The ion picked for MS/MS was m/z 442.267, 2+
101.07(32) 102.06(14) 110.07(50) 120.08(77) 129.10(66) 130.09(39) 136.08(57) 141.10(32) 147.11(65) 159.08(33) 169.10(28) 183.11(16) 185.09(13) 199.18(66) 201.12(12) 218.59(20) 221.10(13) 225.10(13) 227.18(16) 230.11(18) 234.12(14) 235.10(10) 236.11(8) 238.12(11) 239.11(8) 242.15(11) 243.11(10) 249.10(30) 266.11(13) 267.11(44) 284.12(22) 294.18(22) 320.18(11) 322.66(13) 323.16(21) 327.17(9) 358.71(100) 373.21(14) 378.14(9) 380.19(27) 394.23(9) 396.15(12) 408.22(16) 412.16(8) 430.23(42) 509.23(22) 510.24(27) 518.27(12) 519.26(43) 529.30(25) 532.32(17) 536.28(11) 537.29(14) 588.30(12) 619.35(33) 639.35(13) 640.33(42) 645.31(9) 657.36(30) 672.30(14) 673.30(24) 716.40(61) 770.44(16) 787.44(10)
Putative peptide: LLQVGPEK
Assignment confidence: very strong
Modified residues: none; Formula: C40H70N10O12; Monoisotopic mass: 882.5175 Da; Bond coverage: 6 of 7; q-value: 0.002; Source protein: Neurochondrin (Ncdn, Q9Z0E0); Taxon: Mus musculus; Precursor neutral mass: 882.519 Da; Residues the ladder does not order: P6-E7
Peak labels: y_1 (147.11), y_3 (373.21), y_4 (430.23), y_5 (529.30), y_6 (657.36), y_7 (770.44), b_2 (227.18), y_1-H2O (129.10), y_1-NH3 (130.09), y_6-H2O (639.35), y_6-NH3 (640.33), y_6-H2O²⁺ (320.18), a_2 (199.18), internal GPE-H2O (266.11), internal GPE (284.12), imm Q (101.07), imm E (102.06)

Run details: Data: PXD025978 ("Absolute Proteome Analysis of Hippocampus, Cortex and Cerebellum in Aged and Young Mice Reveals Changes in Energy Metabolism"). Organism(s): Mus musculus. Sample conditions: strain: C57BL/10J; extract: SDS lysate, MED FASP LysC and trypsin digest. Digestion of the proteins employed trypsin. Peptides were fragmented with HCD and the spectra were recorded on Q Exactive HF.